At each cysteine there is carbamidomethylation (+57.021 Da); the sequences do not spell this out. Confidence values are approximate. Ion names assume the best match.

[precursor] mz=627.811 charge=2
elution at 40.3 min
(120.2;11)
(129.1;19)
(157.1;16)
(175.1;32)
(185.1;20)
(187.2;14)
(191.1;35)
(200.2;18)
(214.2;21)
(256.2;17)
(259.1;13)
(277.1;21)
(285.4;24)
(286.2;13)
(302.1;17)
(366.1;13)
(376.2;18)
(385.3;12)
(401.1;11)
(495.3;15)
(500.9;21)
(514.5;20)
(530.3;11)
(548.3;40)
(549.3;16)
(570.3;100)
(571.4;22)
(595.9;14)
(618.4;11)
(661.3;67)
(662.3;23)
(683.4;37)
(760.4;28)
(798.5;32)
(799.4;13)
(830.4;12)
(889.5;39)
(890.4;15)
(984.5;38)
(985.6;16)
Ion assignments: 175.1 = y1, 548.3 = y5, 661.3 = y6, 760.4 = y7, 889.5 = y8, 366.1 = b3, 495.3 = b4, 157.1 = y1-H2O, 259.1 = y2-NH3, 191.1 = a2, 120.2 = imm F, 549.3 = y5 isotope, 662.3 = y6 isotope, 890.4 = y8 isotope
Candidate: AFM(ox)EVLSQGTR
Certainty: near certain
Modifications: oxidation on M3 | Chemical formula: C53H87N15O18S | Calculated monoisotopic mass: 1253.6074 Da | Matched intensity: 39% | Cleavages seen: 5 of 10 | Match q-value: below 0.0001 | Taxon: Mycolicibacterium smegmatis | Precursor neutral mass: 1253.607 Da

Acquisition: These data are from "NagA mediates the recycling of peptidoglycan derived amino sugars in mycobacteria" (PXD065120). Taxon: Mycolicibacterium smegmatis. Sample details: material: whole cells; medium: Middlebrook 7H9; time: mid-exponential phase (OD600 0.8); genotype: nagA deletion mutant. The protease here was trypsin. Acquired on Orbitrap Fusion. Fragments were measured at unit resolution, so match them within 0.5 m/z.